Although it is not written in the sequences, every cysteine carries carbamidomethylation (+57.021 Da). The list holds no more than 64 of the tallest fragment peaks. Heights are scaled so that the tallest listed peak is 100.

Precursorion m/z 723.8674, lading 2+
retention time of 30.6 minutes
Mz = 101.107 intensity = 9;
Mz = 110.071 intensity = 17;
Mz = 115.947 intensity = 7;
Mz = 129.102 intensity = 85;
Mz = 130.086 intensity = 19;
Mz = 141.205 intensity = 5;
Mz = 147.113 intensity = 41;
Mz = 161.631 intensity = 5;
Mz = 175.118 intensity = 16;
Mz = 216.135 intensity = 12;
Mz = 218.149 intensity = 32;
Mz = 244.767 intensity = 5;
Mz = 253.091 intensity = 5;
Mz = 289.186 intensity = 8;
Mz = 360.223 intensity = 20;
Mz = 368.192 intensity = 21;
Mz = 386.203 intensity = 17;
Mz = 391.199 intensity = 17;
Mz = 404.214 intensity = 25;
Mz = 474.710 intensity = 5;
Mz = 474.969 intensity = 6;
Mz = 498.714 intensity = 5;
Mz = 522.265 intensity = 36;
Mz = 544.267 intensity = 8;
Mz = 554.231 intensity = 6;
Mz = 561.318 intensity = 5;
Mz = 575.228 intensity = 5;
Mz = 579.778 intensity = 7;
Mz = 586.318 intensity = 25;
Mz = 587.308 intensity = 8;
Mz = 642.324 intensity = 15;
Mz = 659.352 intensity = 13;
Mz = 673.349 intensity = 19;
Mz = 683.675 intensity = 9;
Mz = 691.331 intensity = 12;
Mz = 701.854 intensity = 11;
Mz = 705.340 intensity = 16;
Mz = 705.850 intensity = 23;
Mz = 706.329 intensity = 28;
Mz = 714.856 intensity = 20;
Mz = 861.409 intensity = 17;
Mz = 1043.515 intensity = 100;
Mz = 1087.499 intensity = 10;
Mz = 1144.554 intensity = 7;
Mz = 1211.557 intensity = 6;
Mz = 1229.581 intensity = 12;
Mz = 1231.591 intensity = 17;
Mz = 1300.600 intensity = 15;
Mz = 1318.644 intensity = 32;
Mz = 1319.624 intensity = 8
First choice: KSSTPCISPEAAAK
Est. probability: 99%
Modifications: only the fixed ones
Monoisotopic mass: 1445.7184 Da
Intensity explained: 69%
Neutral mass: 1445.720 Da
Annotation: 101.107 -> a1; 129.102 -> y1-18; 130.086 -> y1-17; 147.113 -> y1; 216.135 -> b2; 218.149 -> y2; 289.186 -> y3; 360.223 -> y4; 386.203 -> b4-18; 404.214 -> b4; 522.265 -> y10^2; 544.267 -> b10^2; 579.778 -> b11^2; 586.318 -> y6; 673.349 -> y7; 714.856 -> p-18^2; 861.409 -> b8; 1043.515 -> y10; 1087.499 -> b10; 1144.554 -> y11; 1211.557 -> b12-18; 1229.581 -> b12; 1231.591 -> y12; 1300.600 -> b13; 1318.644 -> y13

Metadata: The biological material was derived from Marchantia polymorpha. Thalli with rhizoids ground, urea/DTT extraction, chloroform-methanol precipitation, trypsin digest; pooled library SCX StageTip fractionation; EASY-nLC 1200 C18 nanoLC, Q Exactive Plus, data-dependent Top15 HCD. Sample conditions: run type: fraction series; material: thallus with rhizoids; pooled conditions: Tak-1, Tak-2, Mpfer-1, Mpmri-1; extract: strong cation exchange fractionation; fraction: SCX fraction 7. Protein digestion was performed with trypsin. Peptides were fragmented with HCD and the spectra were recorded on Q Exactive Plus.